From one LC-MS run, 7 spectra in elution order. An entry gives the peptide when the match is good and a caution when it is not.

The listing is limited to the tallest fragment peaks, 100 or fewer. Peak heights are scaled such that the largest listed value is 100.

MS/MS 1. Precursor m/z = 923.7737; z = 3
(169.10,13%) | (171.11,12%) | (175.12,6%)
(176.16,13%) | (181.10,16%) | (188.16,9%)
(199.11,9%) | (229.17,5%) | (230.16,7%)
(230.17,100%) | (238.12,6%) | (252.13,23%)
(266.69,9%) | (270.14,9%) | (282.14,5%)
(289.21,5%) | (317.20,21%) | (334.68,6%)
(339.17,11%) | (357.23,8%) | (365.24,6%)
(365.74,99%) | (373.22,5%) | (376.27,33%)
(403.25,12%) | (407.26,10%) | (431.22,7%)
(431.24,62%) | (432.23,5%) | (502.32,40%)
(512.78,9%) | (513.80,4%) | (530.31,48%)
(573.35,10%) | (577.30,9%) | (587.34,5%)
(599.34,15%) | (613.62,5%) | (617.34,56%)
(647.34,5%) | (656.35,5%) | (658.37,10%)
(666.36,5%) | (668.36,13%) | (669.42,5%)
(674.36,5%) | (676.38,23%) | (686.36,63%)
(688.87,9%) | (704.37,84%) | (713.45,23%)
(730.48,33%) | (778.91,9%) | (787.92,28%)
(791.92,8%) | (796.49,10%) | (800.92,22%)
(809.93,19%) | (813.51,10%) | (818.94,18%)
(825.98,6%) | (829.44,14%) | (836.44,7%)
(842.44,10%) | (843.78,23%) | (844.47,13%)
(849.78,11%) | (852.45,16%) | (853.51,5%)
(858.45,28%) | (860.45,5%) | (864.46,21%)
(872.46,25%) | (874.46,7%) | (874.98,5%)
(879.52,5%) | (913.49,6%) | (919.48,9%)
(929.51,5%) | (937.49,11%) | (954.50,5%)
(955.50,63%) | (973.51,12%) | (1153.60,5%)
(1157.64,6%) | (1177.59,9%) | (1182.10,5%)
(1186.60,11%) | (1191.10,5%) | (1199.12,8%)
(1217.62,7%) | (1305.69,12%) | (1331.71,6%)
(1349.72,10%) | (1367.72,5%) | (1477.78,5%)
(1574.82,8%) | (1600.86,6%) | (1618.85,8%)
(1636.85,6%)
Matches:
* (+229.16)-SNVSSPAT(+79.97)PTASSSSSTT(+79.97)PTRK(+229.16) [0.90]
PTMs: a TMT 6/10/11-plex tag on the N-terminus, phosphorylation on T8, phosphorylation on T18 and a TMT 6/10/11-plex tag on K22; Elemental formula: C102[13C]8H189N29[15N]2O47P2; Theoretical neutral mass: 2768.3036 Da; Matched intensity: 63%
Fragment ions: 376.27 [y1], 266.69 [y2++], 730.48 [y4], 365.74 [y4++], 1186.60 [y8], 317.20 [b1], 431.24 [b2], 530.31 [b3], 617.34 [b4], 704.37 [b5], 872.46 [b7], 713.45 [y4-NH3], 357.23 [y4-NH3++], 813.51 [y5-H3PO4], 407.26 [y5-H3PO4++], 1349.72 [y11-H3PO4], 1618.85 [y14-H3PO4], 809.93 [y14-H3PO4++], 599.34 [b4-H2O], 686.36 [b5-H2O], 955.50 [b8-H3PO4], 1153.60 [b10-H3PO4], 289.21 [a1], 403.25 [a2], 502.32 [a3], 676.38 [a5], 844.47 [a7], 169.10 [internal-PA], 171.11 [internal-PT-CO], 181.10 [internal-PT-H2O], 199.11 [internal-PT], 252.13 [internal-PTA-H2O], 270.14 [internal-PTA], 230.17 [intact tag]

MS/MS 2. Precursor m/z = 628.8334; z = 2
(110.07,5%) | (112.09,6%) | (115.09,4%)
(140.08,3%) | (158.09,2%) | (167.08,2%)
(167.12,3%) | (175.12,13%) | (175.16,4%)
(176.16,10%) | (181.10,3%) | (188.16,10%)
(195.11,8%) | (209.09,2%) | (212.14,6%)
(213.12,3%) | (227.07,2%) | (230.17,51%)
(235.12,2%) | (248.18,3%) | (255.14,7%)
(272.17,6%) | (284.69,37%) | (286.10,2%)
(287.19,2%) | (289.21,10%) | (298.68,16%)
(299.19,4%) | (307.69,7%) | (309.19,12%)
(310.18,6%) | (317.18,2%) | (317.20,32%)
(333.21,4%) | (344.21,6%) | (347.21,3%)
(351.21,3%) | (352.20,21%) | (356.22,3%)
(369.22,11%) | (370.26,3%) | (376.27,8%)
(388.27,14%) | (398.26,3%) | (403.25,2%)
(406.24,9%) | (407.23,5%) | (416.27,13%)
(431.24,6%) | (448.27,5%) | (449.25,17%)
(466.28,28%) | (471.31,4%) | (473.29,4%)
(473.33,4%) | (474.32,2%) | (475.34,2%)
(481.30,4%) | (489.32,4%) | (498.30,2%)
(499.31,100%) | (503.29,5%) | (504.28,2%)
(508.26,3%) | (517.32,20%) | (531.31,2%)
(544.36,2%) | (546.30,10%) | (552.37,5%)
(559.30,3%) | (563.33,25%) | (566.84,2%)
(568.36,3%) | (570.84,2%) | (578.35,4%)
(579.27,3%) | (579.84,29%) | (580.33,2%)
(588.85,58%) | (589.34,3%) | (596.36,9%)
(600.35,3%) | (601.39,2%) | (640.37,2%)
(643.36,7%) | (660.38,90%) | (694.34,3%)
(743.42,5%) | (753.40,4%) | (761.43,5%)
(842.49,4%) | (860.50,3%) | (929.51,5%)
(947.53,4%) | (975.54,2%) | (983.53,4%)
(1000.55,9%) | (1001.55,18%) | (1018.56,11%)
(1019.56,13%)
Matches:
* (+229.16)-SVT(+79.97)PPPPPR [0.95]
PTMs: a TMT 6/10/11-plex tag on the N-terminus and phosphorylation on T3; Elemental formula: C51[13C]4H91N13[15N]O17P; Theoretical neutral mass: 1255.6529 Da; Matched intensity: 56%; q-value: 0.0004
Fragment ions: 175.12 [y1], 272.17 [y2], 369.22 [y3], 466.28 [y4], 563.33 [y5], 660.38 [y6], 317.20 [b1], 416.27 [b2], 694.34 [b4], 158.09 [y1-NH3], 255.14 [y2-NH3], 351.21 [y3-H2O], 352.20 [y3-NH3], 449.25 [y4-NH3], 546.30 [y5-NH3], 643.36 [y6-NH3], 743.42 [y7-H3PO4], 842.49 [y8-H3PO4], 398.26 [b2-H2O], 499.31 [b3-H3PO4], 579.27 [b3-H2O], 596.36 [b4-H3PO4], 289.21 [a1], 388.27 [a2], 579.84 [precursor-H3PO4++], 167.12 [internal-PP-CO], 195.11 [internal-PP], 112.09 [imm R-NH3], 230.17 [intact tag]

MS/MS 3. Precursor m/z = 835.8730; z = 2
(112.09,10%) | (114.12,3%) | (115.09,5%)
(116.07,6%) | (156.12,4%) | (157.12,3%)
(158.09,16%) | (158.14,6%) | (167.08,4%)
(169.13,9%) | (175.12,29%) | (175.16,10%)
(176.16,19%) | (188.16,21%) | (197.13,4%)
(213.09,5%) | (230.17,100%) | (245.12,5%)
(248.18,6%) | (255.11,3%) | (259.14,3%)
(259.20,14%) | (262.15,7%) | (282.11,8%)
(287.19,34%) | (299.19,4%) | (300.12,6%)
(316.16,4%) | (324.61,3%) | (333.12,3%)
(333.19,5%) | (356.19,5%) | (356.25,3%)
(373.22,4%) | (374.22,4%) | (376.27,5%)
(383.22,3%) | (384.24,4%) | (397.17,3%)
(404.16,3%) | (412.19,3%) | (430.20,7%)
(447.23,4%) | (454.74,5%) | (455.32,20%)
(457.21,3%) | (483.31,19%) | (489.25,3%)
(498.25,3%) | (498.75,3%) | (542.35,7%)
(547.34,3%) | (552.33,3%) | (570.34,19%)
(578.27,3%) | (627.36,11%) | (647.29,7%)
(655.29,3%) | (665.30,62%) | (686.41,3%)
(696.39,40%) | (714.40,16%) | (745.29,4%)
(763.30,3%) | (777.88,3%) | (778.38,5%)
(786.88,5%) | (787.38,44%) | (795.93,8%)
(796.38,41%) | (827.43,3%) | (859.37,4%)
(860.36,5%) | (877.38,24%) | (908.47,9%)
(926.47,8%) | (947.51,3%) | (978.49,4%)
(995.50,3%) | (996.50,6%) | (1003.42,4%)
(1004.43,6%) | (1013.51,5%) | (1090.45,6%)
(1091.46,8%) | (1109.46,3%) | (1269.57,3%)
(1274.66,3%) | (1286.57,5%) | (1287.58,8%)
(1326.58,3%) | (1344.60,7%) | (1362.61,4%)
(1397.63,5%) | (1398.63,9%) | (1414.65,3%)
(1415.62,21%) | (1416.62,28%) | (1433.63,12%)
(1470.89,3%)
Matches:
* (+229.16)-GPVSGS(+79.97)PDSMNASR [0.99]
PTMs: a TMT 6/10/11-plex tag on the N-terminus and phosphorylation on S6; Elemental formula: C61[13C]4H109N19[15N]O27PS; Theoretical neutral mass: 1669.7334 Da; Matched intensity: 57%; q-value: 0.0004
Fragment ions: 175.12 [y1], 262.15 [y2], 333.19 [y3], 447.23 [y4], 578.27 [y5], 665.30 [y6], 877.38 [y8], 287.19 [b1], 384.24 [b2], 483.31 [b3], 570.34 [b4], 627.36 [b5], 158.09 [y1-NH3], 245.12 [y2-NH3], 316.16 [y3-NH3], 430.20 [y4-NH3], 647.29 [y6-H2O], 763.30 [y7-NH3], 859.37 [y8-H2O], 860.36 [y8-NH3], 1003.42 [y10-H3PO4], 1090.45 [y11-H3PO4], 1286.57 [y13-H3PO4], 552.33 [b4-H2O], 696.39 [b6-H3PO4], 908.47 [b8-H3PO4], 995.50 [b9-H3PO4], 259.20 [a1], 356.25 [a2], 455.32 [a3], 542.35 [a4], 786.88 [precursor-H3PO4++], 169.13 [internal-PV-CO], 197.13 [internal-PV], 213.09 [internal-PD], 282.11 [internal-PDS-H2O], 300.12 [internal-PDS], 333.12 [internal-SMN], 404.16 [internal-SMNA], 112.09 [imm R-NH3], 230.17 [intact tag], 1091.46 [y11-H3PO4 13C]

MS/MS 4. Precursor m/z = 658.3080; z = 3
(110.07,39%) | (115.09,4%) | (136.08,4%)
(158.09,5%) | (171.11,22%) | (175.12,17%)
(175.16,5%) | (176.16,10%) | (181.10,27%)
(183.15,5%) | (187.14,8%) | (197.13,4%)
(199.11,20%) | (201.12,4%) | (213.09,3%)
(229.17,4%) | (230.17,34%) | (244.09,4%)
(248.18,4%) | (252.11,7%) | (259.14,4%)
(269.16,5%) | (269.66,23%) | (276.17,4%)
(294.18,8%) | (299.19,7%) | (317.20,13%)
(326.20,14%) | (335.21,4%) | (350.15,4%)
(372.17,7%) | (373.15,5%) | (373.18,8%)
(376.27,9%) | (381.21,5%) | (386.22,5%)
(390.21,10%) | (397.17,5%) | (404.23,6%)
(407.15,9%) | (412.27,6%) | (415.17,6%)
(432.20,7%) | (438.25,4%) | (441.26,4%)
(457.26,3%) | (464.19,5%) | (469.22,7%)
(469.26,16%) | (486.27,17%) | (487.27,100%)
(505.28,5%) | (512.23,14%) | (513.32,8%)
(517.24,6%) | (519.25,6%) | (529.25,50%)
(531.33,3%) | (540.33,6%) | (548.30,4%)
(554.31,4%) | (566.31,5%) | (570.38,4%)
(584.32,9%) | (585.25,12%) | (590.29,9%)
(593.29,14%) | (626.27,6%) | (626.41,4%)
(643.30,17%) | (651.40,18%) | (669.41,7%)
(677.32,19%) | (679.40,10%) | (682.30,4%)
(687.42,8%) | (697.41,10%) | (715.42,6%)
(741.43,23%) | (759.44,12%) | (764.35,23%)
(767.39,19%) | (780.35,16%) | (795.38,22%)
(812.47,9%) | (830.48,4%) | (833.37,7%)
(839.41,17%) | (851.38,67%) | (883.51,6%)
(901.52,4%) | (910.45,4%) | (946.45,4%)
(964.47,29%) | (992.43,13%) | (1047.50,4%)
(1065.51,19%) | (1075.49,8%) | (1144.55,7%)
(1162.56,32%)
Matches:
* (+229.16)-S(+79.97)LTLDAAPDHNPPC(+57.02)R [0.80]
* (+229.16)-SLT(+79.97)LDAAPDHNPPC(+57.02)R [0.20]
The fragments leave the site open.
Fragment ions under the best match: 175.12 [y1], 432.20 [y3], 529.25 [y4], 643.30 [y5], 780.35 [y6], 992.43 [y8], 397.17 [b1], 839.41 [b5], 910.45 [b6], 158.09 [y1-NH3], 415.17 [y3-NH3], 512.23 [y4-NH3], 626.27 [y5-NH3], 412.27 [b2-H3PO4], 513.32 [b3-H3PO4], 593.29 [b3-H2O], 626.41 [b4-H3PO4], 741.43 [b5-H3PO4], 812.47 [b6-H3PO4], 883.51 [b7-H3PO4], 350.15 [internal-PDH], 464.19 [internal-PDHN], 110.07 [imm H], 230.17 [intact tag]

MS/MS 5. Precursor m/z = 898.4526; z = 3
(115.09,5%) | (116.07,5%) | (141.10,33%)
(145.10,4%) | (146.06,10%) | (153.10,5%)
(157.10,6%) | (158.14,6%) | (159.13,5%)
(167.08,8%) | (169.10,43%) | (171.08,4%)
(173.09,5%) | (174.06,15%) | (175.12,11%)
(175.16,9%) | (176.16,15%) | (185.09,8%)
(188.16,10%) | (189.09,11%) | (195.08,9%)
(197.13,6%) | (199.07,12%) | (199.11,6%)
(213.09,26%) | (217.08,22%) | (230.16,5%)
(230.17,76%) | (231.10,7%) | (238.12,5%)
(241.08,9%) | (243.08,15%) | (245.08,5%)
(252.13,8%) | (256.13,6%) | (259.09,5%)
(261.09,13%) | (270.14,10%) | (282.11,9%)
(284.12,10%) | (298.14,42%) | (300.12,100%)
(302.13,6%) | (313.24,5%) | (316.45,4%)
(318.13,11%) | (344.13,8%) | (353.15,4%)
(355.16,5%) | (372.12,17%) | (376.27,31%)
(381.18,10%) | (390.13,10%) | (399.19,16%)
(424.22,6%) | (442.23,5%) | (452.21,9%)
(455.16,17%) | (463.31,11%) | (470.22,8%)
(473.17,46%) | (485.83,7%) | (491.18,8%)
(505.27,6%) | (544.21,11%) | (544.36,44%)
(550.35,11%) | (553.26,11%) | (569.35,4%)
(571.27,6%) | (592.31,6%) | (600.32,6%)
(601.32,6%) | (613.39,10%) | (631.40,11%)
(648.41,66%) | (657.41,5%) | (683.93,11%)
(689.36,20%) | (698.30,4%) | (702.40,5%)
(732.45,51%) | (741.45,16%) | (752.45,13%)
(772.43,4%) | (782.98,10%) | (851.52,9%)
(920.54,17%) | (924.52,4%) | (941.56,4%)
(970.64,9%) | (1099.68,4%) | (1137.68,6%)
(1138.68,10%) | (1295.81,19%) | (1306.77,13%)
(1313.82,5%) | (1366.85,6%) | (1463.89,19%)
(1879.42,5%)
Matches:
* (+42.01)-MSETAPAETATPAPVEK(+229.16)S(+79.97)PAK(+229.16) [0.99]
PTMs: acetylation on the N-terminus, a TMT 6/10/11-plex tag on K17, phosphorylation on S18 and a TMT 6/10/11-plex tag on K21; Elemental formula: C108[13C]8H192N25[15N]2O41PS; Theoretical neutral mass: 2692.3436 Da; Matched intensity: 56%
Fragment ions: 376.27 [y1], 544.36 [y3], 174.06 [b1], 261.09 [b2], 390.13 [b3], 491.18 [b4], 613.39 [y4-H3PO4], 970.64 [y5-H3PO4], 485.83 [y5-H3PO4++], 1099.68 [y6-H3PO4], 550.35 [y6-H3PO4++], 1295.81 [y8-H3PO4], 648.41 [y8-H3PO4++], 1366.85 [y9-H3PO4], 683.93 [y9-H3PO4++], 1463.89 [y10-H3PO4], 732.45 [y10-H3PO4++], 772.43 [y10-H2O++], 782.98 [y11-H3PO4++], 243.08 [b2-H2O], 372.12 [b3-H2O], 473.17 [b4-H2O], 544.21 [b5-H2O], 146.06 [a1], 252.13 [internal-TAP-H2O], 270.14 [internal-TAP], 284.12 [internal-ETA-H2O], 298.14 [internal-PAE], 300.12 [internal-SET-H2O], 302.13 [internal-ETA], 318.13 [internal-SET], 399.19 [internal-ETAP], 470.22 [internal-PAETA], 571.27 [internal-PAETAT], 851.52 [internal-PAPVEK(+229.16)], 230.17 [intact tag]

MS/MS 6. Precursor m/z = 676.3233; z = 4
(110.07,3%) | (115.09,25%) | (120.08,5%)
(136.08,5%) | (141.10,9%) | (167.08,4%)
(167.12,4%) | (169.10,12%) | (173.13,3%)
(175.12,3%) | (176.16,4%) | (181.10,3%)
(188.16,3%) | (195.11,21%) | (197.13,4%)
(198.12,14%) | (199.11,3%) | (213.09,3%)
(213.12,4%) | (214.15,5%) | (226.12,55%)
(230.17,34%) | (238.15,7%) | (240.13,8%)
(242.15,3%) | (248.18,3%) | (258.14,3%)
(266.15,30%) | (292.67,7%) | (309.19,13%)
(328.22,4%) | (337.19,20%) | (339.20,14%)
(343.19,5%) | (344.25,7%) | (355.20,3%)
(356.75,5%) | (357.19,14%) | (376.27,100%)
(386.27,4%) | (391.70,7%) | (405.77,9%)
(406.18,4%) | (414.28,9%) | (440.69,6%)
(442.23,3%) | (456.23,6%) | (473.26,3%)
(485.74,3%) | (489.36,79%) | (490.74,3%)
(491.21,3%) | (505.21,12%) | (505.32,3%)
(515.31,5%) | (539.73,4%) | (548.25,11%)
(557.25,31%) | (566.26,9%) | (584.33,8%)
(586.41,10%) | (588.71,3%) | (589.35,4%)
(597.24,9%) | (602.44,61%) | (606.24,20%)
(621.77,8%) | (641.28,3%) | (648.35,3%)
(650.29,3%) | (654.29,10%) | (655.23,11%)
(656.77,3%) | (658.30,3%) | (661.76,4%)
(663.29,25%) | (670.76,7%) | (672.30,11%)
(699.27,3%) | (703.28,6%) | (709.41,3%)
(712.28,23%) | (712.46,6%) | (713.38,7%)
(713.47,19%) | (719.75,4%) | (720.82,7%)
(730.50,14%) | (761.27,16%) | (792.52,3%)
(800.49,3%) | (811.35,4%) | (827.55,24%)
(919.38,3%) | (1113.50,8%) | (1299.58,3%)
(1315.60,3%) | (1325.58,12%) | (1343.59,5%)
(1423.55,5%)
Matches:
* (+229.16)-RES(+79.97)ES(+79.97)ESDETPPAAPQLIK(+229.16) [0.99]
PTMs: a TMT 6/10/11-plex tag on the N-terminus, phosphorylation on S3, phosphorylation on S5 and a TMT 6/10/11-plex tag on K19; Elemental formula: C103[13C]8H184N26[15N]2O45P2; Theoretical neutral mass: 2701.2655 Da; Matched intensity: 64%; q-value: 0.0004
Fragment ions: 376.27 [y1], 489.36 [y2], 602.44 [y3], 730.50 [y4], 827.55 [y5], 414.28 [y5++], 386.27 [b1], 515.31 [b2], 811.35 [b4], 406.18 [b4++], 655.23 [b8++], 719.75 [b9++], 713.47 [y4-NH3], 405.77 [y5-NH3++], 584.33 [b3-H3PO4], 292.67 [b3-H3PO4++], 713.38 [b4-H3PO4], 357.19 [b4-H3PO4++], 440.69 [b5-H3PO4++], 505.21 [b6-H3PO4++], 588.71 [b7-H2O++], 606.24 [b8-H3PO4++], 670.76 [b9-H3PO4++], 761.27 [b10-H2O++], 141.10 [internal-PA-CO], 167.12 [internal-PP-CO], 169.10 [internal-PA], 181.10 [internal-TP-H2O], 195.11 [internal-PP], 198.12 [internal-PQ-CO], 199.11 [internal-TP], 214.15 [internal-QL-CO], 226.12 [internal-PQ], 240.13 [internal-PAA], 242.15 [internal-QL], 266.15 [internal-PPA], 337.19 [internal-PPAA], 339.20 [internal-PQL], 230.17 [intact tag]

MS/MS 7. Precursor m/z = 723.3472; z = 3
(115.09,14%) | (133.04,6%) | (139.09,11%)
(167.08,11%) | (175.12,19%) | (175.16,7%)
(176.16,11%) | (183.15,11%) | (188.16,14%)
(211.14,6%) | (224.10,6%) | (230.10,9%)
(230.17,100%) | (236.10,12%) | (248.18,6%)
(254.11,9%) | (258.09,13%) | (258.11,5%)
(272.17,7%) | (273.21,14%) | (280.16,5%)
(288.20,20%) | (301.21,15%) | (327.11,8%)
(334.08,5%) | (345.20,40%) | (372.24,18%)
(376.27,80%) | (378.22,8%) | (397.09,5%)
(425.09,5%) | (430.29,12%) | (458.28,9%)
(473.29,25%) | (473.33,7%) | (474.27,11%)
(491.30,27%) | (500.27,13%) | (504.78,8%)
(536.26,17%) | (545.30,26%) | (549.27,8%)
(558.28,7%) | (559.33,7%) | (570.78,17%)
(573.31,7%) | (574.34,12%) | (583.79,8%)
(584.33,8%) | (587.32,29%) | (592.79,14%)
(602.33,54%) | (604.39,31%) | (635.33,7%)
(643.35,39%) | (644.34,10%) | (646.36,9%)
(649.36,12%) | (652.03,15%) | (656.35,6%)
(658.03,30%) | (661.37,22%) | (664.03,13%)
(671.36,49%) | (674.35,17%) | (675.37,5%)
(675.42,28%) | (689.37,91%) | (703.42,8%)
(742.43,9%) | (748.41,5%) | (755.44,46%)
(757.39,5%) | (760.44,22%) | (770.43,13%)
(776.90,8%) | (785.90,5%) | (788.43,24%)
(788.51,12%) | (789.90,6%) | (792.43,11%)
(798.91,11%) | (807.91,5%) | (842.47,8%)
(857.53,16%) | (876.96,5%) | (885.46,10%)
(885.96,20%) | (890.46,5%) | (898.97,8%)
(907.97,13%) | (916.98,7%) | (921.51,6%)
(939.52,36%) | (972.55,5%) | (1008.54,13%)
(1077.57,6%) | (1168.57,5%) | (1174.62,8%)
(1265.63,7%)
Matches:
* (+229.16)-DLESTS(+79.97)RDS(+79.97)LALDK(+229.16) [0.60]
* (+229.16)-DLEST(+79.97)SRDS(+79.97)LALDK(+229.16) [0.35]
The fragments leave the site open.
Fragment ions under the best match: 376.27 [y1], 491.30 [y2], 604.39 [y3], 675.42 [y4], 788.51 [y5], 345.20 [b1], 458.28 [b2], 587.32 [b3], 674.35 [b4], 473.29 [y2-H2O], 857.53 [y6-H3PO4], 972.55 [y7-H3PO4], 656.35 [b4-H2O], 757.39 [b5-H2O], 558.28 [b8-H3PO4++], 430.29 [a2], 559.33 [a3], 646.36 [a4], 230.17 [intact tag]

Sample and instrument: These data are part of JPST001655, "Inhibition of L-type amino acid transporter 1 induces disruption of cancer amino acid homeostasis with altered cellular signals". The sample was obtained from Homo sapiens. The sample: material: biliary tract cancer cells; strain: KKU-055; time: 30 min; extract: Fe(III)-IMAC phosphopeptide enrichment. The digesting enzyme was trypsin. Tandem mass spectra were obtained on Q Exactive.